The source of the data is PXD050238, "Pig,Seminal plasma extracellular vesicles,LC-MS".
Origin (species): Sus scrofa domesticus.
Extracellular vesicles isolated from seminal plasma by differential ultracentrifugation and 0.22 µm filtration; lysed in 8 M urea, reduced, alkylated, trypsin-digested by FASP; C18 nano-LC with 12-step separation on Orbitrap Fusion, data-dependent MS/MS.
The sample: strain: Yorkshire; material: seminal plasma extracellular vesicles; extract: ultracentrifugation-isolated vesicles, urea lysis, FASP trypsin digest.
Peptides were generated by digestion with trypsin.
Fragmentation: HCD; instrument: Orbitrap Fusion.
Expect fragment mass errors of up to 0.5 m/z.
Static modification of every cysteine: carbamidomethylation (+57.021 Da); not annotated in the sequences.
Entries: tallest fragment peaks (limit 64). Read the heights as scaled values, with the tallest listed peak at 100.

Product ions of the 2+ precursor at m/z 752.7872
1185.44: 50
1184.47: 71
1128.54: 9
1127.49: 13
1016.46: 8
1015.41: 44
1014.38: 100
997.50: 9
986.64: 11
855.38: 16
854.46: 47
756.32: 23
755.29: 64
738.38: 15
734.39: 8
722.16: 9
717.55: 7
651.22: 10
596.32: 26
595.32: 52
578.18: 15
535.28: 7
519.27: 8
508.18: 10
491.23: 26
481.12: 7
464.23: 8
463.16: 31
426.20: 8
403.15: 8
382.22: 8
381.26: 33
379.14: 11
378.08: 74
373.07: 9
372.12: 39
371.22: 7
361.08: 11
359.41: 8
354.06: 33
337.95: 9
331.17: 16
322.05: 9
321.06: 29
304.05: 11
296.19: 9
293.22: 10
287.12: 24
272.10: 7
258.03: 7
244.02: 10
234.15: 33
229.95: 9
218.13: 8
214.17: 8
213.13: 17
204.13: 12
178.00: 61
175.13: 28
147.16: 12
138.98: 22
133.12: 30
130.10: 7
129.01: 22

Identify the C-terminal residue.
Arginine (R).

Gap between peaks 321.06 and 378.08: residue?
A residue mass of 57.02, that of glycine (G), matches the observed gap of 57.02.

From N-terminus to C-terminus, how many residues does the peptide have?
Its length is 11 residues.

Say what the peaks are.
175.13 y1, 595.32 y4, 755.29 y5, 854.46 y6, 1014.38 y7, 508.18 y7(2+), 1127.49 y8, 1184.47 y9, 321.06 b2, 378.08 b3, 491.23 b4, 651.22 b5, 481.12 y3-NH3, 578.18 y4-NH3, 304.05 b2-NH3, 361.08 b3-NH3, 133.12 a1, 463.16 a4, 379.14 b3 isotope, 596.32 y4 isotope, 756.32 y5 isotope, 855.38 y6 isotope, 1015.41 y7 isotope, 1128.54 y8 isotope, 1185.44 y9 isotope

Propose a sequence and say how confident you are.
CCGLCVCPCYR
Confidence: near certain

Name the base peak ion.
That peak, m/z 1014.38, is y7: the last 7 residues (CVCPCYR), charge 1+.